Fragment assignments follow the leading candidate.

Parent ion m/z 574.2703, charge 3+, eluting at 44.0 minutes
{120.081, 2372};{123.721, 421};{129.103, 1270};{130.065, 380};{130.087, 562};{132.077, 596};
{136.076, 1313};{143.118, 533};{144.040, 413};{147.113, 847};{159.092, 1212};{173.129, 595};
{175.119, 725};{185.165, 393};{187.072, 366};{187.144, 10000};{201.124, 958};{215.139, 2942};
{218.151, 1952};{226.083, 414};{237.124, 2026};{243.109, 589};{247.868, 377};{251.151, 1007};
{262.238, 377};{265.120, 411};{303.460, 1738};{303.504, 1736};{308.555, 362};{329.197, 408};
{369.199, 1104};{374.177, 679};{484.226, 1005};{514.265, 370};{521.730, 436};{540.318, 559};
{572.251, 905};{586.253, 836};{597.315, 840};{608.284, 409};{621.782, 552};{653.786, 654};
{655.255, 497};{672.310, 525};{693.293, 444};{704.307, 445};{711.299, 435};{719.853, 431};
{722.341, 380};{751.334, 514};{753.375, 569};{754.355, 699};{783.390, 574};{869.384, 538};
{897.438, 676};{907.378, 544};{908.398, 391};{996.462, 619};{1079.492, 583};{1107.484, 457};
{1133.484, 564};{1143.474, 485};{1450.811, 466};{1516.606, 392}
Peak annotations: 237.124 -> y_2, 374.177 -> y_3, 753.375 -> y_6, 996.462 -> y_8, 1143.474 -> y_9, 572.251 -> y_9++, 653.786 -> y_10++, 704.307 -> y_11++, 215.139 -> b_2, 243.109 -> y_4-H2O++, 1079.492 -> y_9-CH4SO, 621.782 -> y_10-CH4SO++, 672.310 -> y_11-CH4SO++, 187.144 -> a_2, 173.129 -> internal VT-CO, 201.124 -> internal VT, 251.151 -> internal HL, 265.120 -> internal TY, 120.081 -> imm F, 136.076 -> imm Y
Possible peptides:
1) TLVTYM[+15.9949]QDHLEHFA [confident]
Modifications: oxidation on M6 | Chemical formula: C77H113N19O24S | Theoretical neutral mass: 1719.7927 Da | Cleavages seen: 8 of 13 | Organism: Drosophila melanogaster | Order not fixed by the main ion series: T1-L2, Q7-D8, H9-E11, F13-A14

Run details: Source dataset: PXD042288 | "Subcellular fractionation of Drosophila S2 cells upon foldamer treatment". The sample material stems from Drosophila melanogaster. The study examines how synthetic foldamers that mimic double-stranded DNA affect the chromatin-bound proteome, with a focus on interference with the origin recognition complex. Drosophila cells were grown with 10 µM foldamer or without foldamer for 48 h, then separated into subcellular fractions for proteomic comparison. Experimental condition: material: cultured cells; medium: Schneider's Drosophila medium; time: 48 h. The proteins had been digested by trypsin. Spectra were acquired by HCD fragmentation; the instrument was Q Exactive HF.